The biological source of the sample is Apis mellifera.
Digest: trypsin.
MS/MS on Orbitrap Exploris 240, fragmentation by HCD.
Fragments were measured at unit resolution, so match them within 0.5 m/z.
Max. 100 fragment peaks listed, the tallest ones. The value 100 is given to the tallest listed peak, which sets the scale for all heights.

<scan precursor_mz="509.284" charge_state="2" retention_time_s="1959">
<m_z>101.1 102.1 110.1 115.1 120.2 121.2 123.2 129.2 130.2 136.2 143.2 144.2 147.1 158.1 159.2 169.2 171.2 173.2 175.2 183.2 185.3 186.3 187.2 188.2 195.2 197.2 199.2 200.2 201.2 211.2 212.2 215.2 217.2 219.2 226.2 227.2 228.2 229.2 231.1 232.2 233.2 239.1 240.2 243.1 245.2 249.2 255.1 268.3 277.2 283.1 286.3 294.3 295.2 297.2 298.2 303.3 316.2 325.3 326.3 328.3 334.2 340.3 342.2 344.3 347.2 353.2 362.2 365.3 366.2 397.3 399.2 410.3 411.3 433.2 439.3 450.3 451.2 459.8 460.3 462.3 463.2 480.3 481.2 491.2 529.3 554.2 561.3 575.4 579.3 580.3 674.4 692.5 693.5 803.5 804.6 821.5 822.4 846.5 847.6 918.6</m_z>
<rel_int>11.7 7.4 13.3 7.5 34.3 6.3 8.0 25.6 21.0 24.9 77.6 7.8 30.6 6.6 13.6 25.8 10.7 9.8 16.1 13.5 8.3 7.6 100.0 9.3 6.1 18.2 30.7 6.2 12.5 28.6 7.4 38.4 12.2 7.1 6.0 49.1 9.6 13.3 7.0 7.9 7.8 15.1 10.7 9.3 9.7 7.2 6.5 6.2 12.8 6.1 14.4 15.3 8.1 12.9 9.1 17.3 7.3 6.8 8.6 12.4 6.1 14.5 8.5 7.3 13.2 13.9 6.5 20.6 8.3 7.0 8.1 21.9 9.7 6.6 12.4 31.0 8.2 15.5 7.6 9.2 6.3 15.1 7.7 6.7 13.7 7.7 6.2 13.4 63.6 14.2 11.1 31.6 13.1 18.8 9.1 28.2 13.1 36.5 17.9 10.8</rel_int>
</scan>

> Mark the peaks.
y1	147.1
y2	294.3
y3	365.3
y4	480.3
y5	579.3
y6	692.5
y7	821.5
y8	918.6
y8++	459.8
b2	197.2
b3	326.3
b4	439.3
y1-H2O	129.2
y2-NH3	277.2
y4-H2O	462.3
y5-H2O	561.3
y6-H2O	674.4
a2	169.2
imm(F)	120.2
y5 13C	580.3
y6 13C	693.5
y7 13C	822.4

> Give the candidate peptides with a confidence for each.
1. VPEIVDAFK	99%